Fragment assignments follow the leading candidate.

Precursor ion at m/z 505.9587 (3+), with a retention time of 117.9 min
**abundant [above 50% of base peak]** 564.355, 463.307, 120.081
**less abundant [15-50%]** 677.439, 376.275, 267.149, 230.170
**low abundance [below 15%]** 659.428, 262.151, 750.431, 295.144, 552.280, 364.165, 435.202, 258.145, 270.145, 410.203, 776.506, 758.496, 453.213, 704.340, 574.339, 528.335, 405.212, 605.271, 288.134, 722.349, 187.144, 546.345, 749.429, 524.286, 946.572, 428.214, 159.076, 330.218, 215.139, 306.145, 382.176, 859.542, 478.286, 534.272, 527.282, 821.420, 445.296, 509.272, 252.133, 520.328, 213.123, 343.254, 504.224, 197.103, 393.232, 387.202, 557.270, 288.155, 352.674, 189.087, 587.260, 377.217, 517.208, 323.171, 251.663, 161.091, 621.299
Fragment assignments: 376.275 = y1, 463.307 = y2, 564.355 = y3, 677.439 = y4, 776.506 = y5, 295.144 = b2, 382.176 = b3, 453.213 = b4, 552.280 = b5, 445.296 = y2-H2O, 546.345 = y3-H2O, 659.428 = y4-H2O, 330.218 = y4-H2O^2, 758.496 = y5-H2O, 859.542 = y6-H2O, 946.572 = y7-H2O, 364.165 = b3-H2O, 435.202 = b4-H2O, 534.272 = b5-H2O, 621.299 = b6-H2O, 722.349 = b7-H2O, 821.420 = b8-H2O, 267.149 = a2, 524.286 = a5, 159.076 = int SA, 161.091 = int ST-CO, 187.144 = int LT-CO, 189.087 = int ST, 215.139 = int LT, 258.145 = int SAV, 270.145 = int VST-H2O, 288.134 = int FSA-H2O, 288.155 = int VST, 306.145 = int FSA, 405.212 = int FSAV, 120.081 = Imm-F, 230.170 = whole tag
Assignment: FFSAVSTVLTSK[+229.1629] 99%
PTMs: a TMT 6/10/11-plex tag on K12
Calculated mass: 1514.8547 Da
Mass error: -0.3 ppm
Backbone bonds with an ion: 9 of 11
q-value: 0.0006
Measured neutral mass: 1514.854 Da
Order taken from the database: S6-T7

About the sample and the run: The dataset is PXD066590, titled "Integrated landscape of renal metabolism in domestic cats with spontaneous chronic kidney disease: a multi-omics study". Origin (species): Felis catus. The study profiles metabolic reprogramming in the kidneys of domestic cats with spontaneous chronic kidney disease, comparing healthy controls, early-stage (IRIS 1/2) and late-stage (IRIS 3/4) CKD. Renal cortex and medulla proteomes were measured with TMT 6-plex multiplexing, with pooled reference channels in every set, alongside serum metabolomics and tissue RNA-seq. Experimental condition: material: kidney medulla. The sample was digested using trypsin. The data come from Orbitrap Fusion Lumos.